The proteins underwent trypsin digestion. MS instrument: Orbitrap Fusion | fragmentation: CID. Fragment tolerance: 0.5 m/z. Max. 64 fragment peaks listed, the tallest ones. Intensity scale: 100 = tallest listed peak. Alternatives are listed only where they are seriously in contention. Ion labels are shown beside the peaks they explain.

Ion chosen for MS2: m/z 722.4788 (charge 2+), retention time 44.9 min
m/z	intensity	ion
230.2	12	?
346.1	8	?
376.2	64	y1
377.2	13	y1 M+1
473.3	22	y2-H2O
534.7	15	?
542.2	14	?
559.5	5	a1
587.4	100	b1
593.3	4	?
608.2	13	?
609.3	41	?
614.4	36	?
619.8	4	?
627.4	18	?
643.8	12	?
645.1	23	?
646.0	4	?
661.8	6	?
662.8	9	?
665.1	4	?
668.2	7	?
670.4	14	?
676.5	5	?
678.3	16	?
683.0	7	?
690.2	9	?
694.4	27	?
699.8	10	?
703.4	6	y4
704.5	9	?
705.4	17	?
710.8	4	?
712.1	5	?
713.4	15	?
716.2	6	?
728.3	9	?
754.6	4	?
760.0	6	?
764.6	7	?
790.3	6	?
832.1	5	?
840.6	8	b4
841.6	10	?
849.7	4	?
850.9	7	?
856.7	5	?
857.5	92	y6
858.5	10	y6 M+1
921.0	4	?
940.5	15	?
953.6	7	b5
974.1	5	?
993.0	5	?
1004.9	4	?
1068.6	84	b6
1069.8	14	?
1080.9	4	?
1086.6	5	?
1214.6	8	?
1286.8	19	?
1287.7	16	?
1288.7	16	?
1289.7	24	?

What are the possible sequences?
[+229.1629]-K[+229.1629]PGVIDK[+229.1629]
Assignment confidence: confident, 98%

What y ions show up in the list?
y1, y4 and y6.

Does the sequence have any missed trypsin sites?
No site was missed.